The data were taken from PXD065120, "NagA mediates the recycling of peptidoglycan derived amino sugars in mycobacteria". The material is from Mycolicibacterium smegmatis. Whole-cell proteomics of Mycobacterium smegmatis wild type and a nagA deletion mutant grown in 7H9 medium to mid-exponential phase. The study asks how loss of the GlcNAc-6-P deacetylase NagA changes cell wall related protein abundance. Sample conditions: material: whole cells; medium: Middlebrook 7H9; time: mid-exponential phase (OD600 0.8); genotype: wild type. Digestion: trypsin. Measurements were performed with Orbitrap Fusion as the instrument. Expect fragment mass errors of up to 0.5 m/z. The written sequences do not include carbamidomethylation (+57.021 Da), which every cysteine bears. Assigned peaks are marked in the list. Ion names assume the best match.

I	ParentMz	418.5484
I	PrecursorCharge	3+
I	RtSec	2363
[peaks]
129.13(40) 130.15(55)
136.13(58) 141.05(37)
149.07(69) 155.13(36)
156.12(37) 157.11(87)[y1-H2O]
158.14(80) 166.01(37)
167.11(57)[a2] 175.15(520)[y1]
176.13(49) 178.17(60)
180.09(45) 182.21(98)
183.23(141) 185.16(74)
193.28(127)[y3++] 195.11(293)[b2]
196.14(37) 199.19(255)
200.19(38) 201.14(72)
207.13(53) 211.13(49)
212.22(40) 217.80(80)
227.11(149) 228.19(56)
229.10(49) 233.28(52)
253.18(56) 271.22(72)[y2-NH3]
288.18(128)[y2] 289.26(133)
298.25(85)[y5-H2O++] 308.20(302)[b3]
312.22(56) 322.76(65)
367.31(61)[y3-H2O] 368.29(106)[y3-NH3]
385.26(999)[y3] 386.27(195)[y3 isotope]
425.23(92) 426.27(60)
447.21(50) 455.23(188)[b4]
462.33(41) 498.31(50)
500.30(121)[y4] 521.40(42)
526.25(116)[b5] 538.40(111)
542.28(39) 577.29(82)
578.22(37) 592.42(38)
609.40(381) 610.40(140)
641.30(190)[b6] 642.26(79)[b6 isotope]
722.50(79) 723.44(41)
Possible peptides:
- GHLM[Oxidation]ADIDPLR 99%
Modifications: oxidation on M4 | Calculated mass: 1252.6234 Da | Precursor mass error: -0.0 ppm | Species: Mycolicibacterium smegmatis | Measured neutral mass: 1252.623 Da | Stretches of unproven order: G1-H2